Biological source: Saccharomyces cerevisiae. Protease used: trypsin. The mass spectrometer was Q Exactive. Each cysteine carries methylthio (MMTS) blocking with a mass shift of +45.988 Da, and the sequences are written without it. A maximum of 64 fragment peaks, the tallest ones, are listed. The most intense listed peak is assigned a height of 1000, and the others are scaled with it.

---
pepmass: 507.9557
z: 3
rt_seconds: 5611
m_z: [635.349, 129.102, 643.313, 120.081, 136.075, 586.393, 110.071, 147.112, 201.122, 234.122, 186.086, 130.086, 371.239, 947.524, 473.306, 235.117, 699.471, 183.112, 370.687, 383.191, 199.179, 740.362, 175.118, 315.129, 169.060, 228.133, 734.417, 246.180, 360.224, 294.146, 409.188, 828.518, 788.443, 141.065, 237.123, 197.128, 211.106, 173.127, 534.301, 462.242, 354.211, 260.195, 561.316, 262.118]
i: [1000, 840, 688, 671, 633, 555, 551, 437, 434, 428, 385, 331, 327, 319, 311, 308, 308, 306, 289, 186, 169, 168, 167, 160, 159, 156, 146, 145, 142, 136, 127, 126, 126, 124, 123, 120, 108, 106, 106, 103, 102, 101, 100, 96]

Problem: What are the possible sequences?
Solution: LNPHINVVTYPVR
Probability correct: 99%

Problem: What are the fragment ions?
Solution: 175.12 (y1); 371.24 (y3); 534.30 (y4); 635.35 (y5); 734.42 (y6); 947.52 (y8); 228.13 (b2); 462.24 (b4); 788.44 (b7); 354.21 (y3-NH3); 211.11 (b2-NH3); 110.07 (Imm-H); 136.08 (Imm-Y)

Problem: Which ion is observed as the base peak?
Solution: What appears at m/z 635.349 is y5, namely the last 5 residues (TYPVR), charge 1+.

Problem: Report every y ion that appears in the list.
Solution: y1, y3, y4, y5, y6 and y8.

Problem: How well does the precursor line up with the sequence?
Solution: Expected m/z 507.9561; deviation -0.7 ppm.